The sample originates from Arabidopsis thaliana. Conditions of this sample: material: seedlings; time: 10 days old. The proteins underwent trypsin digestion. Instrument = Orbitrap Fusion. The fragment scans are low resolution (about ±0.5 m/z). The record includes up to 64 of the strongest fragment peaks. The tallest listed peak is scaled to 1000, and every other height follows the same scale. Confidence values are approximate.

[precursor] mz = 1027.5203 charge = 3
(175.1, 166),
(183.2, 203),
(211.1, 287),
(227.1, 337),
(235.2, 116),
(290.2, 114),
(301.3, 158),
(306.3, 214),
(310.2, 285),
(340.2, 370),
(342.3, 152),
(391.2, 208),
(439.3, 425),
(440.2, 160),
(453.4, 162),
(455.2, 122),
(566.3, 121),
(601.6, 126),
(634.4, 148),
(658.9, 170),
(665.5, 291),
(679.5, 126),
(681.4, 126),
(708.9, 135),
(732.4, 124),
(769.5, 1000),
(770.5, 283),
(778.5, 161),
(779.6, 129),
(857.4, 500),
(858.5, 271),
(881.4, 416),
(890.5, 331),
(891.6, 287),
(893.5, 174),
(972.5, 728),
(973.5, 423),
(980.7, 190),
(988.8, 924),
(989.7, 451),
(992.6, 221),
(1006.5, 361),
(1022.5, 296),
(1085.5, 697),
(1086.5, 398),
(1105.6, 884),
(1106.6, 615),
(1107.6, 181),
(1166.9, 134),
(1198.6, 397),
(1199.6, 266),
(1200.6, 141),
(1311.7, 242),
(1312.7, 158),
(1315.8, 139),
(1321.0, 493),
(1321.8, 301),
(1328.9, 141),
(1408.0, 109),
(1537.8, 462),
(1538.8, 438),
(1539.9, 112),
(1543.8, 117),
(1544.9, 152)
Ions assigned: {"y1 +R": 175.1, "y2 +D": 290.2, "y7": 857.4, "y8 +D": 972.5, "y9 +L": 1085.5, "y10 +L": 1198.6, "y11 +I": 1311.7, "y13 +PE": 1537.8, "y13^2": 769.5, "y17^2": 988.8, "y21^2": 1166.9, "y21^3": 778.5, "b2 +YA": 235.2, "b3 +A": 306.3, "b6 +ISQ": 634.4, "b9 +DSG": 893.5, "b10 +L": 1006.5, "b11 +V": 1105.6, "b13 +PI": 1315.8, "b15 +VE": 1543.8, "b7-NH3": 732.4, "y7 isotope": 858.5, "y8 isotope": 973.5, "y9 isotope": 1086.5, "b11 isotope": 1106.6, "y10 isotope": 1199.6, "y11 isotope": 1312.7, "y13 isotope": 1538.8}
Peptide candidates: {"YAAISQDSGLVPIVEPEILLDGEH[+15.9949]DIDR": "70%"}
Observed mass: 3079.539 Da